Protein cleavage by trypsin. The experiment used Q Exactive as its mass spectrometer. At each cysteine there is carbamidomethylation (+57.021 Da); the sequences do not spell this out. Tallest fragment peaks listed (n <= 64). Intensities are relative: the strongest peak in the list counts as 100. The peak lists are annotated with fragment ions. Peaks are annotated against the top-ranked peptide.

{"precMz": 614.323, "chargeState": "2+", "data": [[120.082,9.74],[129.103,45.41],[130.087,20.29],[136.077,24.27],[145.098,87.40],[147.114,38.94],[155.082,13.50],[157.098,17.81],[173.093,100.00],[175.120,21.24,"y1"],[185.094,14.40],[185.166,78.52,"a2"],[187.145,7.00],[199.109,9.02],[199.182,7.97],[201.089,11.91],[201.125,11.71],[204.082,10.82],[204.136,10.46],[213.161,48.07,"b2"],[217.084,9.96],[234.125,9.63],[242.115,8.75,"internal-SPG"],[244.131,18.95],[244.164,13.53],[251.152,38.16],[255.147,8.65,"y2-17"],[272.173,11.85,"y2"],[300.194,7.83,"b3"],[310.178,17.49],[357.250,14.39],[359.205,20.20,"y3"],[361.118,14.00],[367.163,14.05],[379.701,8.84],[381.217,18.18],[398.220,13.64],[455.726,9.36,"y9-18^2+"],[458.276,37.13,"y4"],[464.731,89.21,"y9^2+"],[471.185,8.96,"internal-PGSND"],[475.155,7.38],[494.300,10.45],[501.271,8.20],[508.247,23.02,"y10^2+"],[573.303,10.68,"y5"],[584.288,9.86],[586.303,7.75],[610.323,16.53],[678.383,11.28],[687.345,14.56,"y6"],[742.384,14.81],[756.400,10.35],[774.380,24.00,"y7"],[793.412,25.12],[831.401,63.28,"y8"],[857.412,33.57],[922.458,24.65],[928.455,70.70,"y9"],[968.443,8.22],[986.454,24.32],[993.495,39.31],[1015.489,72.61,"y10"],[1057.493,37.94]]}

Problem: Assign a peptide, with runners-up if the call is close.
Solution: VISPGSNDVSPR - very strong

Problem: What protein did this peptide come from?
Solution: Probable glutamyl endopeptidase, chloroplastic (GEP, Q8VZF3), residues 498 to 509; number of other genes with the same peptide: 4.

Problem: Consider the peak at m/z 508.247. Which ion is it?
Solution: m/z 508.247, ion y10^2+, the last 10 residues (SPGSNDVSPR), charge 2+.

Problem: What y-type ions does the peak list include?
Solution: y1, y2, y3, y4, y5, y6, y7, y8, y9 and y10.

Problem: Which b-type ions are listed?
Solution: b2 and b3.